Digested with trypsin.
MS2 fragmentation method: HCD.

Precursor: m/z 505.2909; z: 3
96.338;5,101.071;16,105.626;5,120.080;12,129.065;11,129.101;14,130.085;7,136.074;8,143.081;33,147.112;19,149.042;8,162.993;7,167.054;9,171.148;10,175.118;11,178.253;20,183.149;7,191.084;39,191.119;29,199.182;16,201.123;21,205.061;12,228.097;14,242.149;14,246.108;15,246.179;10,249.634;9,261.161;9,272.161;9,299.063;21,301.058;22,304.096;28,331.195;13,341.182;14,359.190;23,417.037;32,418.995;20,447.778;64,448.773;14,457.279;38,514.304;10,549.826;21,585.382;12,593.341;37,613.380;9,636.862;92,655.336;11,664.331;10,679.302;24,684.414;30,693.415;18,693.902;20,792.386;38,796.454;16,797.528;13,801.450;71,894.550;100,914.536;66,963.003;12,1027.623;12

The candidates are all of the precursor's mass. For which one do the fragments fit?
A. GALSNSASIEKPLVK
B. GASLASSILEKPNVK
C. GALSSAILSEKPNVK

Candidate C.

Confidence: 99%
Annotated peaks:
- 101.07: a2
- 129.07: b2
- 129.10: y1-H2O
- 130.09: y1-NH3
- 147.11: y1
- 228.10: int(SSA-H2O)
- 242.15: b3
- 246.11: int(SSA)
- 246.18: y2
- 272.16: int(ALS)
- 359.19: int(ALSS)
- 457.28: y4
- 514.30: y9++
- 549.83: y10++
- 585.38: y5
- 593.34: y11++
- 636.86: y12++
- 693.42: y13++
- 801.45: y7
- 914.54: y8
- 1027.62: y9